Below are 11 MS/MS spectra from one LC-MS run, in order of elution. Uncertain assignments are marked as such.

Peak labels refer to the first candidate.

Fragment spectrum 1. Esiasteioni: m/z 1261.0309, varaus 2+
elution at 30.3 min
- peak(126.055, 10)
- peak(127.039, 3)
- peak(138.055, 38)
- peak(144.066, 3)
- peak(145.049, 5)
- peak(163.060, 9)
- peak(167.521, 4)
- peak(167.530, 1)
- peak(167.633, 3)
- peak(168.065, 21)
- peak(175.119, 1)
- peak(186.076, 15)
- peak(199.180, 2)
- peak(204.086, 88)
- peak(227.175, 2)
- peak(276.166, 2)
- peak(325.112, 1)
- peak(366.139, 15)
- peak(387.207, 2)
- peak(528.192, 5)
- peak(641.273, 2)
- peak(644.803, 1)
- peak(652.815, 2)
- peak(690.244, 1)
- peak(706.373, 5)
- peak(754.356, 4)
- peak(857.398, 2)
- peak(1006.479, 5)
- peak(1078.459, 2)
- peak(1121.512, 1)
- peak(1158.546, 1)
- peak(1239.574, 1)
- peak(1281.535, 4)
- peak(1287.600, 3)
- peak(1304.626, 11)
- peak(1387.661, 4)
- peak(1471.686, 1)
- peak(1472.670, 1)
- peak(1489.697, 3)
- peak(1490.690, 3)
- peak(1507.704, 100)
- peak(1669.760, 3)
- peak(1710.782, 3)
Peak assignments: y1 +R at 175.119 | y2 +T at 276.166 | y9 at 1078.459 | b2 +IL at 227.175 | b3 +C(+57.02) at 387.207 | a2 at 199.180 | HexNAc fragment at 138.055 | HexNAc fragment at 144.066 | HexNAc-2H2O at 168.065 | HexNAc-H2O at 186.076 | HexNAc at 204.086 | HexHexNAc at 366.139 | Hex2HexNAc at 528.192 | Y0(2+) at 652.815 | Y1(2+) at 754.356 | Y0 at 1304.626 | Y1 at 1507.704 | Y2 at 1710.782
What it could be:
#1 ILC(+57.02)DNADN(+1216.42)ITR, 90%
Backbone bonds with an ion: 4 of 10; Organism: Homo sapiens; Order not fixed by the main ion series: D4-I9

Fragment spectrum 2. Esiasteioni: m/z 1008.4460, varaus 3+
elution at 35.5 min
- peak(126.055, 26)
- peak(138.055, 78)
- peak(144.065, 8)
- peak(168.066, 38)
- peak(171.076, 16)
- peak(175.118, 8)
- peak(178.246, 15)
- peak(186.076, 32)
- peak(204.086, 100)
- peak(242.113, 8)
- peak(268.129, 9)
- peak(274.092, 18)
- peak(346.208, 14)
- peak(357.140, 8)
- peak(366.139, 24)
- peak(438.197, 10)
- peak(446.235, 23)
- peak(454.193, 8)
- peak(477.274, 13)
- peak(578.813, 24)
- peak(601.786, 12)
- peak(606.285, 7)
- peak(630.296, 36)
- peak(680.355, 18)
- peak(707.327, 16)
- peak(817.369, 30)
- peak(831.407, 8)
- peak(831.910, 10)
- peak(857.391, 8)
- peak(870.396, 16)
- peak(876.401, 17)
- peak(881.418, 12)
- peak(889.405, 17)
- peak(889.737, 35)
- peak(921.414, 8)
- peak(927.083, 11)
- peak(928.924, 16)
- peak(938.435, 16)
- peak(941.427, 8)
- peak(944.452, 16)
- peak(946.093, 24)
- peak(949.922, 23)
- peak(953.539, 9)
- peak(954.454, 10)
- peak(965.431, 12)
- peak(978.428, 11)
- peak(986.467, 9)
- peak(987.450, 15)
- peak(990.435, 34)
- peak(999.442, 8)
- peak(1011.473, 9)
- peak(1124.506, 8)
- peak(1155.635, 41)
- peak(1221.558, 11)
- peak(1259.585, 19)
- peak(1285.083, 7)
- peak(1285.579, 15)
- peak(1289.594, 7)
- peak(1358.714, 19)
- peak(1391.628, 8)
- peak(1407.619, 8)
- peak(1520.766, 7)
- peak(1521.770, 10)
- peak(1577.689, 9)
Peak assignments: none
What it could be: unidentified

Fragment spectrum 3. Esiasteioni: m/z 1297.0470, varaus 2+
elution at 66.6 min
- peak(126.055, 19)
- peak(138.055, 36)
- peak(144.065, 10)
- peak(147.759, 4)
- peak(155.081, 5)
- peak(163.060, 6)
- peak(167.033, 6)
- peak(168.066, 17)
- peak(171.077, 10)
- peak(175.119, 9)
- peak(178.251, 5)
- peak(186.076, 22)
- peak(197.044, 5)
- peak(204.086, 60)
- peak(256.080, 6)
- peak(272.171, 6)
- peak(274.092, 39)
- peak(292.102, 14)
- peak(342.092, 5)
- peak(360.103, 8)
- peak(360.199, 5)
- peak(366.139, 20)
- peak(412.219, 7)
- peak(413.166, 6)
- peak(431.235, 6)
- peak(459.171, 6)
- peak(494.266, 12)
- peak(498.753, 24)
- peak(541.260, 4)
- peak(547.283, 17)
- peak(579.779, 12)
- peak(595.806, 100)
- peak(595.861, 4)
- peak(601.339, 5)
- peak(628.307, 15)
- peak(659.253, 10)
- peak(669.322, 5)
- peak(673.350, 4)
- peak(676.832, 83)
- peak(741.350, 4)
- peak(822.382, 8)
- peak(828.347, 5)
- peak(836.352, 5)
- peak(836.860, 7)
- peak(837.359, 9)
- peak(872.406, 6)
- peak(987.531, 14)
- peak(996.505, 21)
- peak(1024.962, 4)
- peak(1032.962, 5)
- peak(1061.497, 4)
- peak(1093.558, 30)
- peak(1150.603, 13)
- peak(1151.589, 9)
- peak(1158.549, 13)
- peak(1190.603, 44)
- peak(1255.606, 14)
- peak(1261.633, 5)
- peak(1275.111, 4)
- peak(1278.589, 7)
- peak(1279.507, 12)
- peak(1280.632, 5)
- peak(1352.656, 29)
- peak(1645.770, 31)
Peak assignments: none
What it could be: unknown

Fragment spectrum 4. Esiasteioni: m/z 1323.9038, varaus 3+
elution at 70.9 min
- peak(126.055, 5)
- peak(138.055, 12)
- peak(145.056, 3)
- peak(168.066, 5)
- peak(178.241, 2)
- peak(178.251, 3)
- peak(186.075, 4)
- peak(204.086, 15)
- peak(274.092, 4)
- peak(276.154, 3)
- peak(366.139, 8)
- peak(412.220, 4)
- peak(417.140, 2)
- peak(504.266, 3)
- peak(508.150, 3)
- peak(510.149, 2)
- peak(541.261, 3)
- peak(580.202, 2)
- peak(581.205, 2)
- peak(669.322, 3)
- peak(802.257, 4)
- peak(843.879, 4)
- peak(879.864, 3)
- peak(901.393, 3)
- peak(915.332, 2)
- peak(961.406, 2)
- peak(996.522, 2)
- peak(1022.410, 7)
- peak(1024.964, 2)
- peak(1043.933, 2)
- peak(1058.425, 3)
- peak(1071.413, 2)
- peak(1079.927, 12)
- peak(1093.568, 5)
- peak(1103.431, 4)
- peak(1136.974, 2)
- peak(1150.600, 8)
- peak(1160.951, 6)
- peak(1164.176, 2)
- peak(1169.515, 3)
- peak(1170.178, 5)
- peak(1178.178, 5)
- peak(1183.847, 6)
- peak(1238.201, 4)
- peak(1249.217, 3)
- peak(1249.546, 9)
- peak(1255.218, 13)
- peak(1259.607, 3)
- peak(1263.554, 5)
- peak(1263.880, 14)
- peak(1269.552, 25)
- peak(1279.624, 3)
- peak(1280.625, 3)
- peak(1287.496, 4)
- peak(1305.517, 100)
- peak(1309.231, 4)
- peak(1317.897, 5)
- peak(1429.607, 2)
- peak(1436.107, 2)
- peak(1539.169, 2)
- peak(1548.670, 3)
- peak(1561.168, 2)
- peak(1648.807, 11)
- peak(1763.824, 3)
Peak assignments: none
What it could be: unassigned

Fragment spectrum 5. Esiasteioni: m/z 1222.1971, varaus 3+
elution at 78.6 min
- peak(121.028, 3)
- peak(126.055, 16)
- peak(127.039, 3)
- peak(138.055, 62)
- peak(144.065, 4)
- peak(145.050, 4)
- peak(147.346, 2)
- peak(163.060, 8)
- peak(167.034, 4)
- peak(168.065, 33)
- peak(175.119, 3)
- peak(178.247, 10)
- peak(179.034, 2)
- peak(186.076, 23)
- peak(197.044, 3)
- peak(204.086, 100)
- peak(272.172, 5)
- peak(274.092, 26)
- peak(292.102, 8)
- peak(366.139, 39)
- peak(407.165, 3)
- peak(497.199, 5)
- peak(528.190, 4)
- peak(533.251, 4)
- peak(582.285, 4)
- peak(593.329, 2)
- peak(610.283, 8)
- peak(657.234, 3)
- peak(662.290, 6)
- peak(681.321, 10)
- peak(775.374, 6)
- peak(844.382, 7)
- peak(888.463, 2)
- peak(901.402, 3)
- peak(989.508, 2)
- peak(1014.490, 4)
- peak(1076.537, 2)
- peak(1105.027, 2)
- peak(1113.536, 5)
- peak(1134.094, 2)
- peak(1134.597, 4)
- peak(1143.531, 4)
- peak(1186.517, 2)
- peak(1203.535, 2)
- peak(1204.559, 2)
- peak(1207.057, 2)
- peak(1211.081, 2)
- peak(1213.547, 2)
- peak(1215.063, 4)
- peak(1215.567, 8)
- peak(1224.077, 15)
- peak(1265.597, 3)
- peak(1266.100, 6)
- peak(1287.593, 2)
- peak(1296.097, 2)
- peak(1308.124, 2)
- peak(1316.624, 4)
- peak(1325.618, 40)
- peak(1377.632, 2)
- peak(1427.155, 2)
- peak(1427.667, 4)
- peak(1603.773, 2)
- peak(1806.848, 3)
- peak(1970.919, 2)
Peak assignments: y1 +R at 175.119 | y2 +P at 272.172 | y4 +C(+57.02)T at 533.251 | y5 +E at 662.290 | y6 +L at 775.374 | y7 +L at 888.463 | y8 +T at 989.508 | y9 +S at 1076.537 | y14 at 1603.773 | b4 at 497.199 | b5 +L at 610.283 | b6 +A at 681.321 | b7 +Y at 844.382 | b8 +G at 901.402 | b9 +I at 1014.490 | b10 +E at 1143.531 | y11-17 at 1287.593 | a5 at 582.285 | HexNAc fragment at 138.055 | HexNAc fragment at 144.065 | HexNAc-2H2O at 168.065 | HexNAc-H2O at 186.076 | HexNAc at 204.086 | HexHexNAc at 366.139 | Hex2HexNAc at 528.190 | Y0(2+) at 1224.077 | Y1(2+) at 1325.618 | Y2(2+) at 1427.155 | Y2(2+) iso1 at 1427.667
What it could be:
#1 TEEHLAYGIENNSTLLEC(+57.02)TPR, glycosylated (about 1216 Da of glycan, composition uncertain), taking the precursor as the M+1 isotope peak, 90%

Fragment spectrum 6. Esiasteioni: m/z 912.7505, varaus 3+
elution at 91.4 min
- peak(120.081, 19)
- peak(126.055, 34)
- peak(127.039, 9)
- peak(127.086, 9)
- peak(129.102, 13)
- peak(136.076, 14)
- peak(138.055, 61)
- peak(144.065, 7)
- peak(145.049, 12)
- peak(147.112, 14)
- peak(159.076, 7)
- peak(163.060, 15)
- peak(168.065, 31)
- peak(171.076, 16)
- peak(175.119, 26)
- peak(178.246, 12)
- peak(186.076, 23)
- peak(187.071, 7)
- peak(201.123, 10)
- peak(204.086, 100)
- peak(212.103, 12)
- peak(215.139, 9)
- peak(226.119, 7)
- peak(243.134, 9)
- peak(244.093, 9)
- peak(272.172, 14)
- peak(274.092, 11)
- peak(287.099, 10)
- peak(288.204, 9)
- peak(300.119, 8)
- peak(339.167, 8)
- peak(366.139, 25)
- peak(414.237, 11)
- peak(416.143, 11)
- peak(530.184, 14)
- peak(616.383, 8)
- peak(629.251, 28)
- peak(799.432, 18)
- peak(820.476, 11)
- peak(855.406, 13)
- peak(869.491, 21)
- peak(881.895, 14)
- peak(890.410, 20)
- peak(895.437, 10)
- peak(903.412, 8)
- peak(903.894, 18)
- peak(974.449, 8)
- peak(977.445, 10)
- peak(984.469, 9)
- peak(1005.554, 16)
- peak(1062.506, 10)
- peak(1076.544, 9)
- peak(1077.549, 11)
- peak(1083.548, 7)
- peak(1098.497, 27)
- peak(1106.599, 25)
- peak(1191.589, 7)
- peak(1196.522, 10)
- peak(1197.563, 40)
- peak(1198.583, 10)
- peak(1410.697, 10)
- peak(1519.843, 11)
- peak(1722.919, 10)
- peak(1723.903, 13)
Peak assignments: y1 +R at 175.119 | y5 at 616.383 | y7 +GF at 820.476 | y9 +GQ at 1005.554 | y10 +T at 1106.599 | b2 +SI at 201.123 | b4 +NV at 414.237 | b10-17 at 974.449 | HexNAc fragment at 138.055 | HexNAc fragment at 144.065 | HexNAc-2H2O at 168.065 | HexNAc-H2O at 186.076 | HexNAc at 204.086 | HexHexNAc at 366.139 | Y0 at 1519.843 | Y1 at 1722.919 | immonium F at 120.081
What it could be:
#1 SIN(+1216.42)VTGQGFSLIQR, 90%
Backbone bonds with an ion: 6 of 13; Organism: Homo sapiens; Order not fixed by the main ion series: S1-I2, N3-V4, G6-Q7, G8-F9, S10-Q13

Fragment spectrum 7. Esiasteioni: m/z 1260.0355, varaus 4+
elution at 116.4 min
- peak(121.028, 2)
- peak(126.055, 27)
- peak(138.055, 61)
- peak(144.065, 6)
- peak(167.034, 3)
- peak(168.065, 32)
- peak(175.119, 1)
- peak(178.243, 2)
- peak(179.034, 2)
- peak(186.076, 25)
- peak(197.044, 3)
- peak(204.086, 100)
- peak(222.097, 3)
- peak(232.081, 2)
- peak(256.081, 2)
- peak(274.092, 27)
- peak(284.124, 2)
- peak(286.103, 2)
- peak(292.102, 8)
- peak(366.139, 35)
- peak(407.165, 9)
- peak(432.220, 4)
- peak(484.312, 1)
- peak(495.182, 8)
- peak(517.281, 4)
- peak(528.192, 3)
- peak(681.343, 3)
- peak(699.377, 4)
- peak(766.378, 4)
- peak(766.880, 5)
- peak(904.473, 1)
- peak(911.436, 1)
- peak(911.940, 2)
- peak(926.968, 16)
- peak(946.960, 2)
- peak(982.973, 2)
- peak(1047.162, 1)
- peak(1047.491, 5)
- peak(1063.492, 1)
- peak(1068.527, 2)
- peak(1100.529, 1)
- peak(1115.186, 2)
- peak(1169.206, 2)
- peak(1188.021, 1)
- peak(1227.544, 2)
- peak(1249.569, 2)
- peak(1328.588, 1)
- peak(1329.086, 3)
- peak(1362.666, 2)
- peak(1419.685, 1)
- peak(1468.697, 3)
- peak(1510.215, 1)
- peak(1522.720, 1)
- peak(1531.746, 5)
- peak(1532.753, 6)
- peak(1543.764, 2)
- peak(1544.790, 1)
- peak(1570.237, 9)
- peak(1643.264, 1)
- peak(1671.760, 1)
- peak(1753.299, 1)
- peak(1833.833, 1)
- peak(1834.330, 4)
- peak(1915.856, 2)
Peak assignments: y4 at 517.281 | y8 at 1063.492 | y9 +W at 1249.569 | y10 +L at 1362.666 | b4 at 484.312 | HexNAc fragment at 138.055 | HexNAc fragment at 144.065 | HexNAc-2H2O at 168.065 | HexNAc-H2O at 186.076 | HexNAc at 204.086 | NeuAc-H2O at 274.092 | NeuAc at 292.102 | HexHexNAc at 366.139 | Hex2HexNAc at 528.192 | Y1(3+) at 1047.162 | Y0(2+) at 1468.697 | Y1(2+) at 1570.237 | Y1+Fuc(2+) at 1643.264 | Y4(2+) at 1833.833 | Y4(2+) iso1 at 1834.330
What it could be:
#1 LKELPGVC(+57.02)N(+2100.76)ETMMALWEEC(+57.02)KPC(+57.02)LK, 90%
Backbone bonds with an ion: 5 of 23; Organism: Homo sapiens; Order not fixed by the main ion series: L1-L4, P5-A14, E17-K20, P21-K24

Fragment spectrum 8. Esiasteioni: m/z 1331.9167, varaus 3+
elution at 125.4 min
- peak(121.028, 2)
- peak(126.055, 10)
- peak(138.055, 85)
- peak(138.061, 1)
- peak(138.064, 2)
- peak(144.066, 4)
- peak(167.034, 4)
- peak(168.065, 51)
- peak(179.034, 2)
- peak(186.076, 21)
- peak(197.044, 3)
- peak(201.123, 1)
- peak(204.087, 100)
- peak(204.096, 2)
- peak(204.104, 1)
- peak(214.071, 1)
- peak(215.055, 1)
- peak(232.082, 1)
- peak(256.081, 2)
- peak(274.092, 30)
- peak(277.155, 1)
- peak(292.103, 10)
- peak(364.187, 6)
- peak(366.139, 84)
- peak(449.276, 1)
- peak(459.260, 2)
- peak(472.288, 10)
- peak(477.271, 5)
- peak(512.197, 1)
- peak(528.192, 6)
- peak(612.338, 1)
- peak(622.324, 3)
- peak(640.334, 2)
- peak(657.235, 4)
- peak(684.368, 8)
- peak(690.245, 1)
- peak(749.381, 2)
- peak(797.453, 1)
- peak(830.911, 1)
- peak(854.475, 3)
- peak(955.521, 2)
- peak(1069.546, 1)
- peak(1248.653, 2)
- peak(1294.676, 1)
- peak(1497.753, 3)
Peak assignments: none
What it could be: unidentified

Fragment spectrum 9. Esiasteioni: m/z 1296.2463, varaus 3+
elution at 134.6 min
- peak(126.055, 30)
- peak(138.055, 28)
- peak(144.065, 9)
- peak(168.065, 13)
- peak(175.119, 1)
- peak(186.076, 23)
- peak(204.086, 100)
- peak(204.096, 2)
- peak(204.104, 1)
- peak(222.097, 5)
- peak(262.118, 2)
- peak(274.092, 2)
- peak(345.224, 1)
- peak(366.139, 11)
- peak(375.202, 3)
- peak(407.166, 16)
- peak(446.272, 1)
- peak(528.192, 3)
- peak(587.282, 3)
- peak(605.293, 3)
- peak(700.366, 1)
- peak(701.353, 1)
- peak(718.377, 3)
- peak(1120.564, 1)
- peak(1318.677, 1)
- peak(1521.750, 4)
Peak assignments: none
What it could be: unidentified

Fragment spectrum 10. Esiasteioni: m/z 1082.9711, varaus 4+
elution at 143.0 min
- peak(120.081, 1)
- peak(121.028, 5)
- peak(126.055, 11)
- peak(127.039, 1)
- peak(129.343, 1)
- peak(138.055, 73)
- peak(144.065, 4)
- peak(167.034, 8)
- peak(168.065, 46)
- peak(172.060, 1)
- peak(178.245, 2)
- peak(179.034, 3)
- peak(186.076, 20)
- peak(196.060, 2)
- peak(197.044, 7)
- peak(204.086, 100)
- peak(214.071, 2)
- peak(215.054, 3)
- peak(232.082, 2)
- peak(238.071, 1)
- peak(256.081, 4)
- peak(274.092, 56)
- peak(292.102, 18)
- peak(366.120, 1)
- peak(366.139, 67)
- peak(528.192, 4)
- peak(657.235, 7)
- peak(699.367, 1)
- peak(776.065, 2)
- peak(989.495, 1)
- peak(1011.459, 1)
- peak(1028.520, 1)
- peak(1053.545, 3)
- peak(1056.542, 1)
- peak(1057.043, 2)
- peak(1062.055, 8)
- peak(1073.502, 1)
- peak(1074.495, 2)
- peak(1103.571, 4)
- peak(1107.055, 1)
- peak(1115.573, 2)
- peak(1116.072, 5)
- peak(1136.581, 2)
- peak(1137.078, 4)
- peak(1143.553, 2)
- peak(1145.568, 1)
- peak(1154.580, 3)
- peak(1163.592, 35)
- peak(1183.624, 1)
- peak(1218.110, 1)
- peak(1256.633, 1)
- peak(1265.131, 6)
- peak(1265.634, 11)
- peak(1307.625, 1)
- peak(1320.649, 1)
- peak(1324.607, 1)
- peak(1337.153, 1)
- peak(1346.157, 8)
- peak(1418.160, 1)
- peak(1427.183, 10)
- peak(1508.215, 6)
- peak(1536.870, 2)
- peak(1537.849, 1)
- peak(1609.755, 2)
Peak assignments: b6 at 699.367 | b9 +SLE at 1028.520 | b10 +D at 1143.553 | b11 +I at 1256.633 | HexNAc fragment at 138.055 | HexNAc fragment at 144.065 | HexNAc-2H2O at 168.065 | HexNAc-H2O at 186.076 | HexNAc at 204.086 | NeuAc-H2O at 274.092 | NeuAc at 292.102 | HexHexNAc at 366.139 | Hex2HexNAc at 528.192 | HexHexNAcNeuAc at 657.235 | Y1(3+) at 776.065 | Y0(2+) at 1062.055 | Y1(2+) at 1163.592 | Y2(2+) at 1265.131 | Y3(2+) at 1346.157 | Y4(2+) at 1427.183 | Y5(2+) at 1508.215 | Y2(2+) iso1 at 1265.634
What it could be:
#1 VDKDLQSLEDILHQVEN(+2204.77)K at M+1, 90%
Backbone bonds with an ion: 4 of 17; Organism: Homo sapiens; Order not fixed by the main ion series: V1-Q6, S7-E9, L12-K18

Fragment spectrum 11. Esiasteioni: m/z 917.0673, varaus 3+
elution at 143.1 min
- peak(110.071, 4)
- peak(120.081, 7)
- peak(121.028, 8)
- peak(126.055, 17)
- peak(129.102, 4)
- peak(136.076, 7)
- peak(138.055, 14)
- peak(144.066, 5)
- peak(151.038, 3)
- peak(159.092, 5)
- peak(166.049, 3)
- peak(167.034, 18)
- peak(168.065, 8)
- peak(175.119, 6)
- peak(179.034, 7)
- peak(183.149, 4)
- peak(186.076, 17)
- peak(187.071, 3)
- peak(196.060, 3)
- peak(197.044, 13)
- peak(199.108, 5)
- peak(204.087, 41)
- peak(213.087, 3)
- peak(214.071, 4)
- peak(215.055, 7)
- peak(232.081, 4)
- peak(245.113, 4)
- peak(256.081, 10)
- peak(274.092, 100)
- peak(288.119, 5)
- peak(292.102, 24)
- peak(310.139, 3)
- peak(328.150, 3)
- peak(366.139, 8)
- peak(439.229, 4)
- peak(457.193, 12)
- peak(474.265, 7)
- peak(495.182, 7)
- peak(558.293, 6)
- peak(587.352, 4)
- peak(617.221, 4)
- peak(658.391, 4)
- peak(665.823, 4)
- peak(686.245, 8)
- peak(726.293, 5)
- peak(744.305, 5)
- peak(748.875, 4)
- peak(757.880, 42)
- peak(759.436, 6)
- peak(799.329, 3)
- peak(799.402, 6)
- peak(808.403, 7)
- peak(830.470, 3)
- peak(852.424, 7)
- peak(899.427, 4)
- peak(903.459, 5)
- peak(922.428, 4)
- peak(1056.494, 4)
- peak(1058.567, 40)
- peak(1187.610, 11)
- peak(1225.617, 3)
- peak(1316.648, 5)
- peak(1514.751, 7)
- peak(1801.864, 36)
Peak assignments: y1 +R at 175.119 | y4 +GLE at 474.265 | y5 +L at 587.352 | y6 +A at 658.391 | y7 +T at 759.436 | y8 +A at 830.470 | y10 +PM at 1058.567 | y11 +E at 1187.610 | y12 +E at 1316.648 | y14 +PT at 1514.751 | y14(2+) at 757.880 | y15(2+) +T at 808.403 | b2 +DA at 187.071 | b3 +T at 288.119 | b7 at 744.305 | y14-18(2+) at 748.875 | y15-18(2+) at 799.402 | b7-18 at 726.293 | HexNAc fragment at 138.055 | HexNAc fragment at 144.066 | HexNAc-2H2O at 168.065 | HexNAc-H2O at 186.076 | HexNAc at 204.087 | NeuAc-H2O at 274.092 | NeuAc at 292.102 | HexHexNAc at 366.139 | Y0 at 1801.864 | internal-TP at 199.108 | internal-PTE-18 at 310.139 | internal-PTE at 328.150 | internal-PTEE at 457.193
What it could be:
#1 DATPTEEPMATALGLER plus O-linked sugar of composition HexNAc1Hex1NeuAc2 (+947.323 Da), site not determined, 90%

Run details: This one is from Homo sapiens. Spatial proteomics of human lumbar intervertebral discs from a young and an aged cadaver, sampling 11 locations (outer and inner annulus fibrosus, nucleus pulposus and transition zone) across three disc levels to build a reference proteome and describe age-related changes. Sample conditions: material: intervertebral disc; extract: 4M guanidine hydrochloride extract, tryptic peptides; fraction: high pH reversed-phase fraction 2. Protein digestion was performed with trypsin. Acquisition: HCD on Orbitrap Fusion Lumos.